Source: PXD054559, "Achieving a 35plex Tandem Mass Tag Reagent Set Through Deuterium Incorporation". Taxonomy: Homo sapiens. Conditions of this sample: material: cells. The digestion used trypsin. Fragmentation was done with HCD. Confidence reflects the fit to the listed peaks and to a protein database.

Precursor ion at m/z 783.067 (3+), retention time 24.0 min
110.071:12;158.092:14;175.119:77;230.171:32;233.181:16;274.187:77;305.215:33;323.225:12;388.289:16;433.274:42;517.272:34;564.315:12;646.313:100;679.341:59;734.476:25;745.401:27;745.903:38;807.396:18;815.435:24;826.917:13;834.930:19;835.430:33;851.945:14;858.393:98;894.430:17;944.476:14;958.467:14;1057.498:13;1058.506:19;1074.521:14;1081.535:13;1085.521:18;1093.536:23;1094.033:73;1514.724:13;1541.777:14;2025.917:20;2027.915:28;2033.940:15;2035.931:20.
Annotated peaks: y1 +R at 175.119 | y2 +V at 274.187 | y4 +NE at 517.272 | y5 +E at 646.313 | y7 +PD at 858.393 | y11^2 at 834.930 | b1 +[+304.2071]-Q at 433.274 | b2 +M at 564.315 | b3 +D at 679.341 | b4 +Q at 807.396 | b5 +S at 894.430 | b6 +Y at 1057.498 | b7^2 +K[+304.2071] at 745.401 | y1-NH3 at 158.092 | tag ion at 305.215 | b7^2+i at 745.903 | y11^2+i at 835.430
Candidate: [+304.2071]-QMDQSYK[+304.2071]PDENEVR (near certain)
Chemical formula: C87[13C]14H161N23[15N]4O34S | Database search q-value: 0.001 | Specificity: one end was not made by the enzyme | Order taken from the database: P8-D9, N11-E12